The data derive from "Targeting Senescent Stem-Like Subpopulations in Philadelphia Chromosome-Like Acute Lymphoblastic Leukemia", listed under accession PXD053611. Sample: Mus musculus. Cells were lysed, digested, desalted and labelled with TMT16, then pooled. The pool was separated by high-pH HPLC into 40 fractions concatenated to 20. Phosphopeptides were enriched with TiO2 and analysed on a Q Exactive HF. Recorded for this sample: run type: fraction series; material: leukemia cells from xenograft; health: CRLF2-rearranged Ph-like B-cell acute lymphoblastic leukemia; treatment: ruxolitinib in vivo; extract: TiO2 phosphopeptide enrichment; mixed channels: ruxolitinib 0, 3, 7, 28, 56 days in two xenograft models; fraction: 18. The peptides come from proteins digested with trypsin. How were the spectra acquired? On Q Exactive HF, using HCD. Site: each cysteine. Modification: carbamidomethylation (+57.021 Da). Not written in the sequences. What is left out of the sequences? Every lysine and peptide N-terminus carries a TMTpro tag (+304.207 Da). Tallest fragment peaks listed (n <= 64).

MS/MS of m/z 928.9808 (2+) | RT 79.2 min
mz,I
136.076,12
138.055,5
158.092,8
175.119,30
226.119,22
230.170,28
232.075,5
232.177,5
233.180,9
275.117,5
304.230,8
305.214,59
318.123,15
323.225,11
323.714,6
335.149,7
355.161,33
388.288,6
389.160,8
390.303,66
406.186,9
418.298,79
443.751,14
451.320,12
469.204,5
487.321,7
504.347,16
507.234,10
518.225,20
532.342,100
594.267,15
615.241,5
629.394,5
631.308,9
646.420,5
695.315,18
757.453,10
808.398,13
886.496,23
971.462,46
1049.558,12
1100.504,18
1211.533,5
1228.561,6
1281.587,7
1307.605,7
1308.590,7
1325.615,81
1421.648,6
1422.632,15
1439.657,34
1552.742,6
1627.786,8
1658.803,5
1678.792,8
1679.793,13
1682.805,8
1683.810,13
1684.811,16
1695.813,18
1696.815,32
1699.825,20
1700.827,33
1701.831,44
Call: LNPQEYLTSTACR (99%)
Modifications: only the fixed ones | Formula: C73[13C]7H130N20[15N]2O26S | Precursor error: +2.6 ppm | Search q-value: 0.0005 | Observed mass: 1855.947 Da
Annotation: imm(Y) = 136.076; y(1)-NH3 = 158.092; y(1) = 175.119; internal PQ = 226.119; internal AC = 232.075; whole tag = 305.214; y(2)-NH3 = 318.123; y(2) = 335.149; internal PQE = 355.161; y(3)-NH3 = 389.160; a(1) = 390.303; y(3) = 406.186; b(1) = 418.298; internal NPQE = 469.204; a(2) = 504.347; y(4) = 507.234; internal PQEY = 518.225; b(2) = 532.342; y(5) = 594.267; b(3) = 629.394; internal PQEYL = 631.308; y(6) = 695.315; b(4) = 757.453; y(7) = 808.398; b(5) = 886.496; y(8) = 971.462; b(6) = 1049.558; y(9) = 1100.504; y(10)-NH3 = 1211.533; y(10) = 1228.561; y(11)-H2O = 1307.605; y(11)-NH3 = 1308.590; y(11) = 1325.615; y(12)-H2O = 1421.648; y(12)-NH3 = 1422.632; y(12) = 1439.657